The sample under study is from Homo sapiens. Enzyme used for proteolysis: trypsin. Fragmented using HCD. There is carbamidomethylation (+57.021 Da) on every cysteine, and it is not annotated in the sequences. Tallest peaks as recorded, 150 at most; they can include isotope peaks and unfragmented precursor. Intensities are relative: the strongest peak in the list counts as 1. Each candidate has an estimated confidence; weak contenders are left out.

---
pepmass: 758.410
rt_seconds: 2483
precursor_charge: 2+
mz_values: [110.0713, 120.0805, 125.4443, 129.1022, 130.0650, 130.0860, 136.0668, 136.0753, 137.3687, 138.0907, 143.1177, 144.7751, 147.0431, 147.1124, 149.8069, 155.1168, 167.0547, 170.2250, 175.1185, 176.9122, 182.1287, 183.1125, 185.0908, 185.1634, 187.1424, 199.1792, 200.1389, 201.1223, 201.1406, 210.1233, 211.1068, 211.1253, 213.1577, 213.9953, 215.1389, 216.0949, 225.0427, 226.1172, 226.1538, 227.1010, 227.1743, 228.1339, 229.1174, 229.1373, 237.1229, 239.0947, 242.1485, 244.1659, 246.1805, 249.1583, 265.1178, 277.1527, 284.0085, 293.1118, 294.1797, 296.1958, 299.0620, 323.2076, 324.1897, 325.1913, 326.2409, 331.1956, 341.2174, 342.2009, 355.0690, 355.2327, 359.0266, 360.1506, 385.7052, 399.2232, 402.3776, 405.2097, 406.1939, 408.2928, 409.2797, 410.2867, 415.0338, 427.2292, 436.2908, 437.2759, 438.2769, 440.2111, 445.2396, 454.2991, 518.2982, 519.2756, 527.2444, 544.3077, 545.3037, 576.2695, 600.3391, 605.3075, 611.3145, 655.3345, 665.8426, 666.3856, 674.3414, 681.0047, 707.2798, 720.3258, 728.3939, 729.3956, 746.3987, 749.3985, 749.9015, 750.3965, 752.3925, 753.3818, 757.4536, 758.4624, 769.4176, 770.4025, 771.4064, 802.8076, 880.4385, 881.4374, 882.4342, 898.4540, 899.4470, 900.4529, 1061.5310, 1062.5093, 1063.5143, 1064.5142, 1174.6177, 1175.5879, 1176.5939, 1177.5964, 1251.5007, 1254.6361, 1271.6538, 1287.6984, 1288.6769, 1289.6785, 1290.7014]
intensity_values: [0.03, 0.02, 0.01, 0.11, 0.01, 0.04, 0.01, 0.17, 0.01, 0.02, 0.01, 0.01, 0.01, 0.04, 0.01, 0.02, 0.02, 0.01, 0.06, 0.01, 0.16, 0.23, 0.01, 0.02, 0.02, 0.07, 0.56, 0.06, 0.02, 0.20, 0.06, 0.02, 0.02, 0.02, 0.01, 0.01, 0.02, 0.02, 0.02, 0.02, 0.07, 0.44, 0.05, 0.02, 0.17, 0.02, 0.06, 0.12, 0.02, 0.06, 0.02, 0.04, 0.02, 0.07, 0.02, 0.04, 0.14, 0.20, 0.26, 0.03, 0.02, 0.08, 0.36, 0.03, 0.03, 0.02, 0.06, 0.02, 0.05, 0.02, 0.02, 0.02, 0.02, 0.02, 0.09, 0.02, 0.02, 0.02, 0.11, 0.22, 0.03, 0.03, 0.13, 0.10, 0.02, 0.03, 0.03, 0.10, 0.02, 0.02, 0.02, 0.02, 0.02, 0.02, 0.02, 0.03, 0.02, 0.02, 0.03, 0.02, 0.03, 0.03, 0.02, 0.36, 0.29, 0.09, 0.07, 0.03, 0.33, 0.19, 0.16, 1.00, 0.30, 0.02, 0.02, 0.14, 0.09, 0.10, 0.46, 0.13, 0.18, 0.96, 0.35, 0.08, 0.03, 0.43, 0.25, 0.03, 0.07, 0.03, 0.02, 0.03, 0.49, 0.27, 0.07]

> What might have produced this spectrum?
QVLLYEPQ[Deamidated]VNSPK
How sure: probable, 90%

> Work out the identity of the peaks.
770.40 y7 | 1062.51 y9 | 200.14 a2 | 1288.68 y11 | 899.45 y8 | 228.13 b2 | 1175.59 y10 | 341.22 b3 | 749.40 precursor-H2O++ | 1063.51 y9 M+1 | 771.41 y7 M+1 | 749.90 precursor-H2O++ M+1 | 1289.68 y11 M+1 | 324.19 b3-NH3 | 1176.59 y10 M+1 | 437.28 b4-NH3 | 210.12 b2-H2O | 323.21 b3-H2O | 136.08 Y immonium | 881.44 y8-H2O | 445.24 y4 | 900.45 y8 M+1 | 244.17 y2 | 129.10 y1-H2O | 436.29 b4-H2O | 544.31 y5 | 454.30 b4 | 750.40 precursor-H2O++ M+2 | 882.43 y8-H2O M+1 | 331.20 y3 | 1064.51 y9 M+2 | 227.17 int. LL | 199.18 int. LL-CO | 752.39 y7-H2O | 293.11 int. YE | 201.12 int. Q[Deamidated]V-CO | 249.16 int. LY-CO | 211.11 b2-NH3 | 229.12 int. Q[Deamidated]V | 385.71 y7++ | 130.09 y1-NH3 | 277.15 int. LY | 147.11 y1 | 753.38 y7-NH3 | 728.39 b6-H2O | 325.19 b3-NH3 M+1 | 1254.64 b11-H2O | 527.24 int. PQ[Deamidated]VNS | 1177.60 y10 M+2 | 438.28 b4-NH3 M+1 | 440.21 int. PQ[Deamidated]VN | 655.33 y6-H2O | 600.34 b5-NH3 | 227.10 int. EP | 226.15 y2-H2O | 1271.65 y11-NH3 | 211.13 b2-H2O M+1 | 201.14 a2 M+1 | 427.23 y4-H2O | 326.24 int. VLL | 265.12 int. YE-CO | 185.16 int. VL-CO | 406.19 int. LYE | 213.16 int. VL | 229.14 b2 M+1 | 185.09 int. SP

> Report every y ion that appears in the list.
y1, y2, y3, y4, y5, y7, y8, y9, y10 and y11.

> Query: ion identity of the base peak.
The peak at m/z 770.4025 is y7: the last 7 residues (PQVNSPK), charge 1+.

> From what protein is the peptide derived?
Cullin-5 (CUL5, Q93034), residues 646 to 658.

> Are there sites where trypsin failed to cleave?
None.